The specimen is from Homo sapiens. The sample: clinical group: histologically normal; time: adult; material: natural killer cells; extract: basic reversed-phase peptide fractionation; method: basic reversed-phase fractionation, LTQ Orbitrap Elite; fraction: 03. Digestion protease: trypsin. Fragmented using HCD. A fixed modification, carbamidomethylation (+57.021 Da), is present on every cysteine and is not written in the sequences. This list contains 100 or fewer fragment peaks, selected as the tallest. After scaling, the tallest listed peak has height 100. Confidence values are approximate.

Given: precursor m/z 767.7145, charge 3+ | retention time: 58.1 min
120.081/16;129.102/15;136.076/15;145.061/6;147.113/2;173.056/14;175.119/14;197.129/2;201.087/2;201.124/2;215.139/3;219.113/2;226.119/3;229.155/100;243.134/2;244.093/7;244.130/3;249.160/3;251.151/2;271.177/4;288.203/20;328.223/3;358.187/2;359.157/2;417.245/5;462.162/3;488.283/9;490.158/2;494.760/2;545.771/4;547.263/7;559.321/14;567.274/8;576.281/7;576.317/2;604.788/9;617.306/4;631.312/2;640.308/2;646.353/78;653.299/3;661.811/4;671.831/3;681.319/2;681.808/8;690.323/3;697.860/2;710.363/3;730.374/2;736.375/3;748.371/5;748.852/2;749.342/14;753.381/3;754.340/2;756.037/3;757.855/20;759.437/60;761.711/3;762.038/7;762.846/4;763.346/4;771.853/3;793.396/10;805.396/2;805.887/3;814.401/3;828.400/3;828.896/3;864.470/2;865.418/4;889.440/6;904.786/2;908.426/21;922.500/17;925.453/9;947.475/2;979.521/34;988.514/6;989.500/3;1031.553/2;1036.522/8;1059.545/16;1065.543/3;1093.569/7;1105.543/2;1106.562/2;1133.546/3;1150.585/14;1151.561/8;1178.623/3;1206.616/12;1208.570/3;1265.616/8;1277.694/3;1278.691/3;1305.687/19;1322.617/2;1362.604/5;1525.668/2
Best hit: [+43.0058]-EAFRVFDKDGNGYISAAELR
Certainty: 0.99
Alternatives: -
Modifications: carbamylation on the N-terminus
Formula: C101H153N29O33
Monoisotopic mass: 2300.1186 Da
Observed mass: 2300.122 Da
Fragment annotation:
| m/z | ion |
|---|---|
| 646.353 | y6 |
| 759.437 | y7 |
| 979.521 | y9 |
| 908.426 | b7 |
| 288.203 | y2 |
| 922.500 | y8 |
| 120.081 | F immonium |
| 136.076 | Y immonium |
| 173.056 | b1 |
| 1150.585 | y11 |
| 559.321 | y5 |
| 175.119 | y1 |
| 793.396 | b6 |
| 488.283 | y4 |
| 604.788 | b10++ |
| 1036.522 | b8 |
| 1265.616 | y12 |
| 567.274 | b9-H2O++ |
| 681.808 | b12-NH3++ |
| 762.038 | precursor-NH3+++ |
| 576.281 | b9++ |
| 1093.569 | y10 |
| 547.263 | b4 |
| 244.093 | b2 |
| 145.061 | a1 |
| 417.245 | y3 |
| 1362.604 | b12-NH3 |
| 661.811 | b11++ |
| 271.177 | y2-NH3 |
| 763.346 | b13-NH3++ |
| 762.846 | b13-H2O++ |
| 244.130 | internal-DK |
| 690.323 | b12++ |
| 828.896 | b14++ isotope |
| 653.299 | b11-NH3++ |
| 771.853 | b13++ |
| 1133.546 | b9-H2O |
| 710.363 | y19+++ |
| 761.711 | precursor-H2O+++ |
| 215.139 | internal-EL-CO |
| 828.400 | b14++ |
| 1208.570 | b10 |
| 201.124 | internal-IS |
| 359.157 | internal-DKD |
| 947.475 | y17-NH3++ |
| 201.087 | internal-AE |
| 681.319 | b12-H2O++ |
| 243.134 | internal-EL |
| 219.113 | internal-AF |
| 1525.668 | b13-NH3 |
| 1322.617 | b11 |